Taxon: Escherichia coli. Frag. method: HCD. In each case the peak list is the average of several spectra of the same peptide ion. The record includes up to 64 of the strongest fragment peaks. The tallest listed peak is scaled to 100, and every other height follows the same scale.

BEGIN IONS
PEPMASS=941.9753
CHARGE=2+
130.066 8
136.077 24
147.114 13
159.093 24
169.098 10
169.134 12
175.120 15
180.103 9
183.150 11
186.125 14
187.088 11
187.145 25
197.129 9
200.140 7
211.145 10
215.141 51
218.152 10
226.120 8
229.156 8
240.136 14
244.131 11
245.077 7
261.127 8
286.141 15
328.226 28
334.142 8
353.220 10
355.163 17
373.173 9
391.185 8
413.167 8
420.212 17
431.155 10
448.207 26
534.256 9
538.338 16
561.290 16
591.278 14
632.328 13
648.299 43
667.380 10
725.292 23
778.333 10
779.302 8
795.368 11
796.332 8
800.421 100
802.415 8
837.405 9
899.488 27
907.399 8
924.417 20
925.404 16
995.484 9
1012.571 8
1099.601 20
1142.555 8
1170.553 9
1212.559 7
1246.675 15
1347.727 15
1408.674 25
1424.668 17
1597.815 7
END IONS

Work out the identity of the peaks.
391.185 y3 +KED; 448.207 y4 +G; 561.290 y5 +L; 632.328 y6 +A; 800.421 y8 +PA; 899.488 y9 +V; 1012.571 y10 +I; 1099.601 y11 +S; 1246.675 y12 +F; 1347.727 y13 +T; 1597.815 y15 +SY; 286.141 b3 +DGI; 373.173 b4 +S; 245.077 y2-H2O; 355.163 b4-H2O; 240.136 internal PAA; 353.220 internal PAAL; 538.338 internal PAALGK; 136.077 imm. Y

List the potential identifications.
* DGISYTFSIVPAALGKED - 99%